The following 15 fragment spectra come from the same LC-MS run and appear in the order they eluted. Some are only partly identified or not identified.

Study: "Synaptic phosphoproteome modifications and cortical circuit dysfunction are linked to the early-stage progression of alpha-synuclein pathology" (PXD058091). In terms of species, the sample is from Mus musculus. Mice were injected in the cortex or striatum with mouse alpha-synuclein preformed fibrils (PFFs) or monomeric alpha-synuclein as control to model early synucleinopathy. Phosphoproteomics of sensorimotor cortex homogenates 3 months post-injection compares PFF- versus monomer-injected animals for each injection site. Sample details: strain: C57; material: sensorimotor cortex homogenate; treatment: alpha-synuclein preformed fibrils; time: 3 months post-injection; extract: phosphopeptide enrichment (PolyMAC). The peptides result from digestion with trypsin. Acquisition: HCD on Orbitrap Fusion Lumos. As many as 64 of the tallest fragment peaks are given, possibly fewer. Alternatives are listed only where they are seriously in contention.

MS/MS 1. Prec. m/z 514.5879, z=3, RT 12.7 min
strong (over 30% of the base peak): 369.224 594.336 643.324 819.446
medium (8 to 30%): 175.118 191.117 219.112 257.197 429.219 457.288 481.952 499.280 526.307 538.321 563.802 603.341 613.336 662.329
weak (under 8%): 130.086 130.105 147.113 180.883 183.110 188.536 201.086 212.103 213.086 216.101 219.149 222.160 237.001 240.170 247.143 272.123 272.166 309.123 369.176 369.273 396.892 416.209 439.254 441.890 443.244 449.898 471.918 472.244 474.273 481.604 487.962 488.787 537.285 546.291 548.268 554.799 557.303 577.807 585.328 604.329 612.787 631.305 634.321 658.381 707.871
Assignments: y1 at 175.118 | y4 at 457.288 | y9²⁺ at 548.268 | y10²⁺ at 612.787 | y11²⁺ at 662.329 | b2 at 219.112 | y5-H3PO4 at 526.307 | y9-H3PO4²⁺ at 499.280 | y10-H3PO4²⁺ at 563.802 | y11-H3PO4²⁺ at 613.336 | b4-H2O at 429.219 | a2 at 191.117
Match: AFVESQQKS[Phospho]PGKR [good]
Formula: C63H105N20O23P; Protein: Microtubule-actin cross-linking factor 1, isoforms 1/2/3/4 (Macf1, Q9QXZ0); Residues whose order the peaks leave open: A1-F2, S5-S9, P10-K12

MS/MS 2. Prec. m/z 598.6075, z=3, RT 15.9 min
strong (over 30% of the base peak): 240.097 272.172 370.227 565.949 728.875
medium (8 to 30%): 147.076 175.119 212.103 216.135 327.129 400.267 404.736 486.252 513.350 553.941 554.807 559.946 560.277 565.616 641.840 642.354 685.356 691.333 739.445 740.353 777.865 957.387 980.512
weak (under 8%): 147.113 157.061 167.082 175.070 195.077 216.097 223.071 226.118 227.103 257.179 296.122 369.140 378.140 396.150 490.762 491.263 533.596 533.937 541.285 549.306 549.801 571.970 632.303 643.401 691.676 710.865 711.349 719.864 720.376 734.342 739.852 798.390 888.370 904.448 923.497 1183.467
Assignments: y1 at 175.119 | y2 at 272.172 | y3 at 400.267 | y4 at 513.350 | y4²⁺ at 257.179 | y6 at 739.445 | y6²⁺ at 370.227 | y13²⁺ at 734.342 | y14²⁺ at 777.865 | b2 at 240.097 | b3 at 327.129 | b9 at 888.370 | y7-H3PO4²⁺ at 404.736 | y8-H3PO4 at 923.497 | y9-H3PO4 at 980.512 | y9-H3PO4²⁺ at 490.762 | y10-H3PO4²⁺ at 554.807 | y12-H3PO4²⁺ at 641.840 | y13-H3PO4²⁺ at 685.356 | y14-H3PO4²⁺ at 728.875 | b2-NH3 at 223.071 | b4-H2O at 396.150 | b10-H3PO4 at 957.387 | a2 at 212.103 | p-H3PO4³⁺ at 565.949 | internal SS-CO at 147.076 | internal SS-H2O at 157.061 | internal SS at 175.070 | internal QS at 216.097 | internal SK at 216.135 | internal PE at 227.103 | y9-H3PO4²⁺ M+1 at 491.263
Match: [Gln->pyro-Glu]-QQSSSSKGDS[Phospho]PELKPR [firm]
Formula: C70H117N22O31P; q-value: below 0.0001; Protein: Disabled homolog 2-interacting protein (Dab2ip, Q3UHC7); Residues whose order the peaks leave open: Q1-Q2, S4-D9, P11-E12

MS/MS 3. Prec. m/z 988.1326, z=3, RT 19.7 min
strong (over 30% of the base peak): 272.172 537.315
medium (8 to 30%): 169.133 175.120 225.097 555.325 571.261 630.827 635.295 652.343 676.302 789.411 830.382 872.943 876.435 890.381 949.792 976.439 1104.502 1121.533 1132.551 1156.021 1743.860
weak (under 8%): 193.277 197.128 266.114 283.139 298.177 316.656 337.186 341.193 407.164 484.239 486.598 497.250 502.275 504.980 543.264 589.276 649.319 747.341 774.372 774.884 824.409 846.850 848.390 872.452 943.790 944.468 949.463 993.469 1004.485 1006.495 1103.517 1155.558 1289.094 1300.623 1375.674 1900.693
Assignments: y1 at 175.120 | y2 at 272.172 | y5 at 635.295 | b3 at 283.139 | b10 at 993.469 | b10²⁺ at 497.250 | b11 at 1121.533 | y3-H3PO4 at 341.193 | y5-H3PO4 at 537.315 | y6-H3PO4 at 652.343 | y7-H3PO4 at 789.411 | y8-H3PO4 at 876.435 | y9-H3PO4 at 1004.485 | y10-H3PO4 at 1132.551 | y11-H3PO4²⁺ at 630.827 | y12-H3PO4 at 1375.674 | y14-H3PO4²⁺ at 774.372 | y16-H3PO4 at 1743.860 | y16-H3PO4²⁺ at 872.452 | b3-NH3 at 266.114 | b6-NH3 at 589.276 | b7-NH3 at 676.302 | b8-NH3 at 747.341 | b9-NH3 at 848.390 | b10-NH3 at 976.439 | b11-H2O at 1103.517 | b11-NH3 at 1104.502 | b13-NH3 at 1300.623 | b22-H2O²⁺ at 1155.558 | b22-NH3²⁺ at 1156.021 | internal PV-CO at 169.133 | internal PV at 197.128 | internal SH at 225.097 | internal PVT at 298.177 | internal PVTAD at 484.239
Match: QGPVSHSATQQPVTADKQQSHDPVS[Phospho]PR [firm]
Formula: C120H193N40O46P; Protein: WW domain-containing adapter protein with coiled-coil (Wac, Q924H7); Residues whose order the peaks leave open: Q1-P3, V4-Q10, P12-D22, P23-S25

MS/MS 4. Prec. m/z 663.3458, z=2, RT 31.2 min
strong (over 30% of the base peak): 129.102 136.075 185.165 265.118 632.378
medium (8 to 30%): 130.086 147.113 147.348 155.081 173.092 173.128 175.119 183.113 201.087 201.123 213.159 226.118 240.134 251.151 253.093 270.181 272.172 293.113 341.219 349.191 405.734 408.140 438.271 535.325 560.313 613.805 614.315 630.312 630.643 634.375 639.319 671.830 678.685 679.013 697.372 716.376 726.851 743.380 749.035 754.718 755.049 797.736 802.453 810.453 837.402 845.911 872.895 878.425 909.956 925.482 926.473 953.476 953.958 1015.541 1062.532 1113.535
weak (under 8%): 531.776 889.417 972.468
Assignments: y1 at 147.113 | y4 at 438.271 | y5 at 535.325 | y6 at 632.378 | y11 at 1113.535 | b2 at 213.159 | b3 at 270.181 | b4 at 341.219 | y1-H2O at 129.102 | y1-NH3 at 130.086 | a2 at 185.165
Match: LVGAT[Phospho]ATPPPPPK [fair]; LVGATAT[Phospho]PPPPPK [speculative]
Protein: UAP56-interacting factor (Fyttd1, Q91Z49)

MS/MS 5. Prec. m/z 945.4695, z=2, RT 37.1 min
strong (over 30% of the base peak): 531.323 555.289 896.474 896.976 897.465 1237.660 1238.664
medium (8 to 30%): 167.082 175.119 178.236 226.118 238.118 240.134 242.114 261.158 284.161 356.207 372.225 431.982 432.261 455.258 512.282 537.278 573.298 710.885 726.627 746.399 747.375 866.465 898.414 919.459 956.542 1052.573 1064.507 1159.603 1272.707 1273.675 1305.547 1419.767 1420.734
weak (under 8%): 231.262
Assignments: y2 at 261.158 | y4 at 455.258 | y5 at 512.282 | y7 at 746.399 | y9 at 956.542 | y12 at 1237.660 | b5-H3PO4 at 555.289 | p-H3PO4²⁺ at 896.474 | y12 M+1 at 1238.664
Match: RTLS[Phospho]DPPSPLPHGPPNK [tentative]; RT[Phospho]LSDPPSPLPHGPPNK [speculative]; RTLSDPPS[Phospho]PLPHGPPNK [speculative]
Protein: Arf-GAP with SH3 domain, ANK repeat and PH domain-containing protein 1 (Asap1, Q9QWY8)

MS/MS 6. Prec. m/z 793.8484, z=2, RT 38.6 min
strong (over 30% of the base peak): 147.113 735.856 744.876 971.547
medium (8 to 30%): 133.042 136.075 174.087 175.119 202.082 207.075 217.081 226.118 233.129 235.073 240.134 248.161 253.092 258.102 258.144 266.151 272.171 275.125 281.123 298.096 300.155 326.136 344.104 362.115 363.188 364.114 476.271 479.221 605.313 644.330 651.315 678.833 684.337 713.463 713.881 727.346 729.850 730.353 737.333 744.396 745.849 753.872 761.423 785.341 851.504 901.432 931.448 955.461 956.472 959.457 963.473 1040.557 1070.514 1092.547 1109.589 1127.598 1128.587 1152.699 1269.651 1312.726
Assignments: y1 at 147.113 | y3 at 363.188 | y4 at 476.271 | y5 at 605.313 | y6 at 761.423 | y8 at 971.547 | b2 at 202.082 | b3 at 362.115 | y2-H2O at 258.144 | y6-NH3 at 744.396 | y10-H3PO4 at 1127.598 | y11-H3PO4²⁺ at 644.330 | b3-H2O at 344.104 | a2 at 174.087 | p-NH3²⁺ at 785.341 | Imm-C(cam) at 133.042
Match: NSC[Carbamidomethyl]SS[Phospho]PLRELSEK [good]; NSC[Carbamidomethyl]S[Phospho]SPLRELSEK [speculative]
Formula: C60H104N19O27PS; Protein: A-kinase anchor protein 10, mitochondrial (Akap10, O88845); Residues whose order the peaks leave open: N1-S2, S4-S5, P6-L7, S11-E12

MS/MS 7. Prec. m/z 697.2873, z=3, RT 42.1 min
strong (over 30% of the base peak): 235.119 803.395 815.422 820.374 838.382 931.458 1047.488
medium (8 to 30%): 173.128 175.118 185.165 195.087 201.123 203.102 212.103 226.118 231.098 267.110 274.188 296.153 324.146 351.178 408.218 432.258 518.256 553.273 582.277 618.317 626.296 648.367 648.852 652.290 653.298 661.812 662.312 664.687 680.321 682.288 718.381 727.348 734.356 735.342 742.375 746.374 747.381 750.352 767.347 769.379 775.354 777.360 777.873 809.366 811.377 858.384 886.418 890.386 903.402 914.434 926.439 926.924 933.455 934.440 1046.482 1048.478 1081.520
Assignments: y1 at 175.118 | y2 at 274.188 | y4 at 518.256 | y6 at 718.381 | y7 at 815.422 | y7²⁺ at 408.218 | b2 at 195.087 | y6-NH3²⁺ at 351.178 | b7-H3PO4 at 682.288
Match: GHSETS[Phospho]TLS[Phospho]SQPSIDEVR [speculative]; GHS[Phospho]ETSTLS[Phospho]SQPSIDEVR [speculative]; GHSETSTLS[Phospho]S[Phospho]QPSIDEVR [speculative]; GHSET[Phospho]STLS[Phospho]SQPSIDEVR [speculative]

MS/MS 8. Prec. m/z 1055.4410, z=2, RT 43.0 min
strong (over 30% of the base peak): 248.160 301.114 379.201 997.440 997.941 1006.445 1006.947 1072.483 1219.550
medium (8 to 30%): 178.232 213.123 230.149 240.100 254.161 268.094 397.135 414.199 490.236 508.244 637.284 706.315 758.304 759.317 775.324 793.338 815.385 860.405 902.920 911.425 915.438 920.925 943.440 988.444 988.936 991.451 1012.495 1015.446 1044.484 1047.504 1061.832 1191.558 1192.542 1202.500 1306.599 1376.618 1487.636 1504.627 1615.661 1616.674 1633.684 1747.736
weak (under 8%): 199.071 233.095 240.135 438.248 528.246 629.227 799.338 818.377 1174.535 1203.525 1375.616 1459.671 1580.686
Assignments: y2 at 248.160 | y3 at 379.201 | y4 at 508.244 | y5 at 637.284 | b3 at 301.114 | b4 at 414.199 | b7 at 815.385 | b8 at 943.440 | b9 at 1072.483 | b10 at 1219.550 | y2-H2O at 230.149 | y4-H2O at 490.236 | y7-H3PO4 at 793.338 | b12-H3PO4 at 1375.616 | b14-H3PO4 at 1633.684 | a9 at 1044.484 | a10 at 1191.558 | p-H3PO4²⁺ at 1006.445 | p-H3PO4²⁺ M+1 at 1006.947 | b12-H3PO4 M+1 at 1376.618
Match: GDQLMNRQEFSS[Phospho]EEMTK [good]
Formula: C82H133N24O35PS2; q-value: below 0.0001; Residues whose order the peaks leave open: G1-Q3, M5-R7, S11-S12, T16-K17

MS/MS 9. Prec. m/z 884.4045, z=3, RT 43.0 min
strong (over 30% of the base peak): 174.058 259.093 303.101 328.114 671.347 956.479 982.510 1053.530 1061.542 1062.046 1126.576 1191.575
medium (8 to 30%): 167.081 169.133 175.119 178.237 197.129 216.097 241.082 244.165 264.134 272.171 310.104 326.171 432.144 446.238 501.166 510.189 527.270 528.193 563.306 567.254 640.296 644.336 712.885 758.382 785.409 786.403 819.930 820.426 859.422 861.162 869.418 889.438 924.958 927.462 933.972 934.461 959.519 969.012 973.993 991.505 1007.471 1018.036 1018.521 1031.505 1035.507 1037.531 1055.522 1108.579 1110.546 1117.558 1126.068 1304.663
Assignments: y1 at 175.119 | y8 at 959.519 | y18²⁺ at 1031.505 | y20²⁺ at 1110.546 | b1 at 174.058 | b2 at 303.101 | b3 at 432.144 | y10-H3PO4²⁺ at 563.306 | y15-H3PO4²⁺ at 819.930 | y17-H3PO4²⁺ at 933.972 | y18-H3PO4²⁺ at 982.510 | y19-H3PO4²⁺ at 1018.036 | y20-H3PO4²⁺ at 1061.542 | y21-H3PO4²⁺ at 1126.068 | b4-H2O at 501.166 | internal PVE at 326.171 | y15-H3PO4²⁺ M+1 at 820.426 | y20-H3PO4²⁺ M+1 at 1062.046 | y21-H3PO4²⁺ M+1 at 1126.576
Match: [Acetyl]-MEESAPVESQGQLPS[Phospho]PHHGSLRR [good]
Formula: C107H172N35O40PS; Protein: Transmembrane protein 169 (Tmem169, Q8BG50); Residues whose order the peaks leave open: S4-A5, P6-S15, P16-R22

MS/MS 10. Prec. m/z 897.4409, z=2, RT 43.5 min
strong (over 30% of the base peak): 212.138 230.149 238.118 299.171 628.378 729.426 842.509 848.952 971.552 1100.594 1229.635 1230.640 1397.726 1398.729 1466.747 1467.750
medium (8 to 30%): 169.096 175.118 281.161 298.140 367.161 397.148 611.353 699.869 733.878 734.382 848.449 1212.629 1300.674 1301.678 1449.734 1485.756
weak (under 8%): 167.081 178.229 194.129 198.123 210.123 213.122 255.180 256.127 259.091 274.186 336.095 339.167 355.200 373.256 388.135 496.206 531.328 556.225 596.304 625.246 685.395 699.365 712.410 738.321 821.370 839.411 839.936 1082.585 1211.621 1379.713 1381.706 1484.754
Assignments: y1 at 175.118 | y2 at 274.186 | y3 at 373.256 | y5 at 531.328 | y6 at 628.378 | y7 at 729.426 | y8 at 842.509 | y9 at 971.552 | y10 at 1100.594 | y11 at 1229.635 | y12 at 1300.674 | y13 at 1397.726 | y13²⁺ at 699.365 | b2 at 230.149 | b3 at 397.148 | y6-NH3 at 611.353 | y10-H2O at 1082.585 | y11-H2O at 1211.621 | y13-H2O at 1379.713 | y14-H3PO4 at 1466.747 | y14-H3PO4²⁺ at 733.878 | b2-H2O at 212.138 | b2-NH3 at 213.122 | b3-H3PO4 at 299.171 | b6-H3PO4 at 596.304 | p-H3PO4²⁺ at 848.449 | internal PA at 169.096 | internal PSA-H2O at 238.118 | internal PSA at 256.127 | internal EE at 259.091 | internal PAE at 298.140 | internal S[Phospho]PA at 336.095 | internal PSAV at 355.200 | internal EEE at 388.135 | internal PAEEE at 556.225 | y13²⁺ M+1 at 699.869 | y14-H3PO4²⁺ M+1 at 734.382 | p-H3PO4²⁺ M+1 at 848.952 | y11-H2O M+1 at 1212.629 | y11 M+1 at 1230.640 | y12 M+1 at 1301.678 | y13 M+1 at 1398.729 | y14-H3PO4 M+1 at 1467.750
Match: TKS[Phospho]PAEEELTPSAVVR [firm]
Formula: C73H125N20O30P; Protein: Pleckstrin homology domain-containing family A member 6 (Plekha6, Q7TQG1); Residues whose order the peaks leave open: T1-K2, S12-A13

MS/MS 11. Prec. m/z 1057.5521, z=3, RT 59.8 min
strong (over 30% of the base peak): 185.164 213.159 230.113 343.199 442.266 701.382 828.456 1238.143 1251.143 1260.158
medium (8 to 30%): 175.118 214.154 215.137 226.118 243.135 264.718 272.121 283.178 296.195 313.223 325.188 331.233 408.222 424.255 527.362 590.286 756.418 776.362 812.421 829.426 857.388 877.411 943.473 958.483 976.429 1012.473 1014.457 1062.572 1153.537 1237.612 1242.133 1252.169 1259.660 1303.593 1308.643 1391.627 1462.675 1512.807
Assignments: y6 at 701.382 | y8 at 958.483 | y24²⁺ at 1308.643 | b2 at 213.159 | b4 at 442.266 | y7-NH3 at 812.421 | y24-H3PO4²⁺ at 1259.660 | b3-H2O at 296.195 | b4-H2O at 424.255 | a2 at 185.164 | internal PGA at 226.118 | internal GAT at 230.113 | internal PGK at 283.178 | internal ITQ-H2O at 325.188 | internal ITQ at 343.199 | y24-H3PO4²⁺ M+1 at 1260.158
Match: VITQIPGATS[Phospho]PGKVETPSLQKEQPQLSEK [tentative]; VITQIPGATSPGKVET[Phospho]PSLQKEQPQLSEK [speculative]; VITQIPGATSPGKVETPS[Phospho]LQKEQPQLSEK [speculative]; VITQIPGAT[Phospho]SPGKVETPSLQKEQPQLSEK [speculative]
Protein: G protein-regulated inducer of neurite outgrowth 1 (Gprin1, Q3UNH4)

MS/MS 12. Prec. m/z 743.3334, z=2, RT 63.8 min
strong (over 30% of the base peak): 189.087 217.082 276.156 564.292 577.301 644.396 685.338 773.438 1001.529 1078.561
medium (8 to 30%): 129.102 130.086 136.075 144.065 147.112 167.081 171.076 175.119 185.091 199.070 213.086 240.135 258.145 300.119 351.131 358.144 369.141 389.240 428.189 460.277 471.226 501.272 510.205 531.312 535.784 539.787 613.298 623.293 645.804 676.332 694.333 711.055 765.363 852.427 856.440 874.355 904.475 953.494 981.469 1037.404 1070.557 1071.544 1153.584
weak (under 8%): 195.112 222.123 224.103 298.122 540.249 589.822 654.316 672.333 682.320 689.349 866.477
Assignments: y1 at 147.112 | y2 at 276.156 | y3 at 389.240 | y4 at 460.277 | y5 at 531.312 | y6 at 644.396 | y7 at 773.438 | y8 at 904.475 | y9 at 1001.529 | y9²⁺ at 501.272 | b2 at 217.082 | y1-H2O at 129.102 | y1-NH3 at 130.086 | y2-H2O at 258.145 | y10-H3PO4 at 1070.557 | y10-H3PO4²⁺ at 535.784 | b2-H2O at 199.070 | b3-H2O at 300.119 | a2 at 189.087 | p-H3PO4²⁺ at 694.333 | internal PME at 358.144 | internal PMEL at 471.226 | internal PMELAA at 613.298
Match: DTTS[Phospho]PMELAALEK [firm]
Formula: C59H101N14O26PS; Protein: Phosphofurin acidic cluster sorting protein 1 (Pacs1, Q8K212); Residues whose order the peaks leave open: D1-T2, T3-S4

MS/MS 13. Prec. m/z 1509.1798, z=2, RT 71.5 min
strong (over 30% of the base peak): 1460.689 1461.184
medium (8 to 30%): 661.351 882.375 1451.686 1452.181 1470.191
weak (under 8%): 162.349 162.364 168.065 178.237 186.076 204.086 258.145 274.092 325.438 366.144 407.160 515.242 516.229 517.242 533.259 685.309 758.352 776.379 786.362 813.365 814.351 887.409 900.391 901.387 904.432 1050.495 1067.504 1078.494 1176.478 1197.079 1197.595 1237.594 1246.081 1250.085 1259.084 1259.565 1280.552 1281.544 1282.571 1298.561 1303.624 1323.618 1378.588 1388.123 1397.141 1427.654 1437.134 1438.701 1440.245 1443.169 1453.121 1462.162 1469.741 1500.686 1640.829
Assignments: y4 at 533.259 | y5 at 661.351 | y6 at 776.379 | y7 at 904.432 | y8 at 1067.504 | y10 at 1237.594 | b7 at 813.365 | b8 at 900.391 | b12 at 1298.561 | y2-H2O at 258.145 | y4-H2O at 515.242 | y4-NH3 at 516.229 | y7-NH3 at 887.409 | y18-H2O²⁺ at 1050.495 | b8-H2O at 882.375 | b10-H2O at 1078.494 | b12-H2O at 1280.552 | b12-NH3 at 1281.544 | p-NH3²⁺ at 1500.686
Match: [Gln->pyro-Glu]-QGFPDRESPVSDLTS[Phospho]TGLYQDKQEEK [speculative]; [Gln->pyro-Glu]-QGFPDRESPVSDLT[Phospho]STGLYQDKQEEK [speculative]; [Gln->pyro-Glu]-QGFPDRESPVSDLTST[Phospho]GLYQDKQEEK [speculative]; [Gln->pyro-Glu]-QGFPDRES[Phospho]PVSDLTSTGLYQDKQEEK [speculative]
Protein: Microtubule-associated protein 1B (Map1b, P14873)

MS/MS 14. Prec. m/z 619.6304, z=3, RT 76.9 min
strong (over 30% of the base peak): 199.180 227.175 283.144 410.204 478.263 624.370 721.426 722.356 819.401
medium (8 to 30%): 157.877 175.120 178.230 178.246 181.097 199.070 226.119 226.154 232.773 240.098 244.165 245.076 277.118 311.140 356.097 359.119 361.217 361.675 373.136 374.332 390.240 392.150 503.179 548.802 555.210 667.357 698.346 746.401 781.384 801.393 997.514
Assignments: y2 at 244.165 | y6 at 722.356 | y6²⁺ at 361.675 | y7 at 819.401 | y7²⁺ at 410.204 | b2 at 227.175 | b3 at 390.240 | b6 at 781.384 | y2-H2O at 226.154 | y6-H3PO4 at 624.370 | y7-H3PO4 at 721.426 | y7-H2O at 801.393 | y7-H3PO4²⁺ at 361.217 | a2 at 199.180 | internal QP at 226.119 | internal ED at 245.076 | internal FE at 277.118 | internal YF-CO at 283.144 | internal YF at 311.140 | internal DEQ at 373.136 | internal YFED at 555.210
Match: LIYFEDEQPPTLS[Phospho]PK [good]
Formula: C83H126N17O29P; Residues whose order the peaks leave open: F4-D6, E7-Q8, P10-S13, P14-K15

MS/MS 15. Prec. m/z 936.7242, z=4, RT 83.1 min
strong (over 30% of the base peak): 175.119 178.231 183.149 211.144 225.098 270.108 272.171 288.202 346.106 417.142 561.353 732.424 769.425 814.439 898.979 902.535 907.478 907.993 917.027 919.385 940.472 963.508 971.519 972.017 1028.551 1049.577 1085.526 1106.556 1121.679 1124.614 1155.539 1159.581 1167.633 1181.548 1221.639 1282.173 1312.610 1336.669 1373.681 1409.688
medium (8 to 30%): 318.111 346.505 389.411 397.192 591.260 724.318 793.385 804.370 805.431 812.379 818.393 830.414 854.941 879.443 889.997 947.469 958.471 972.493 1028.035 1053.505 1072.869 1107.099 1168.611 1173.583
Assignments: y1 at 175.119 | y2 at 272.171 | y10 at 1121.679 | y10²⁺ at 561.353 | y16²⁺ at 814.439 | y18²⁺ at 907.478 | y19²⁺ at 971.519 | y24²⁺ at 1282.173 | y26³⁺ at 940.472 | b2 at 225.098 | b10 at 1053.505 | b11 at 1181.548 | b12 at 1312.610 | y16-H2O²⁺ at 805.431 | y18-NH3²⁺ at 898.979 | y22-NH3²⁺ at 1124.614 | y23-H3PO4²⁺ at 1167.633 | b8-H2O at 793.385 | b8-H2O²⁺ at 397.192 | y19²⁺ M+1 at 972.017
Match: SHPSLSTTNQQMS[Phospho]PIIQSVGSTSSSPALLGIREPR [good]
Formula: C154H260N47O57PS; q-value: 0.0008; Protein: Plakophilin-4 (Pkp4, Q68FH0); Residues whose order the peaks leave open: S1-H2, P3-N9, S13-I16, S18-V19, G20-S25, P26-E33